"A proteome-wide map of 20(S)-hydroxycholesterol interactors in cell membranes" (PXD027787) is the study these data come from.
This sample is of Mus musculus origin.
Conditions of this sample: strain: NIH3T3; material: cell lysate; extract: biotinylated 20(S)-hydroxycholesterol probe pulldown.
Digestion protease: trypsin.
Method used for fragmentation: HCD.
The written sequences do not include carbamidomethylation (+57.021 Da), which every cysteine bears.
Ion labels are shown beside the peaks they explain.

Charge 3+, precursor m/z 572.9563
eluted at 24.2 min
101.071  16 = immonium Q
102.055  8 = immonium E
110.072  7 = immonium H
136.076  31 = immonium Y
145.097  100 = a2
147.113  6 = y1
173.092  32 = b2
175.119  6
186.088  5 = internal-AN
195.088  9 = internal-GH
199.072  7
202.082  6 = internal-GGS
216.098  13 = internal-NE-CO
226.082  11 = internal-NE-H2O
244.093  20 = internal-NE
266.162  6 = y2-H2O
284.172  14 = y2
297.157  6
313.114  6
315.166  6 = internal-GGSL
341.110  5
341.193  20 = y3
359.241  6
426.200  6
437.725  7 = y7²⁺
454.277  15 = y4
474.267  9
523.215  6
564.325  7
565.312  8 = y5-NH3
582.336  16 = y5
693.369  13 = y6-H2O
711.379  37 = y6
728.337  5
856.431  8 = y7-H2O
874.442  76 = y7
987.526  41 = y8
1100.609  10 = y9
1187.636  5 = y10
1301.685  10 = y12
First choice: TANEGGSLLYEQLGHK
Probability: 0.99
PTMs: none | Molecular formula: C74H117N21O26 | Calculated monoisotopic mass: 1715.8479 Da | Share of listed intensity explained: 89% | Backbone bonds with an ion: 12 of 15 | Organism: Mus musculus | Precursor neutral mass: 1715.847 Da | Stretches of unproven order: T1-A2, N3-E4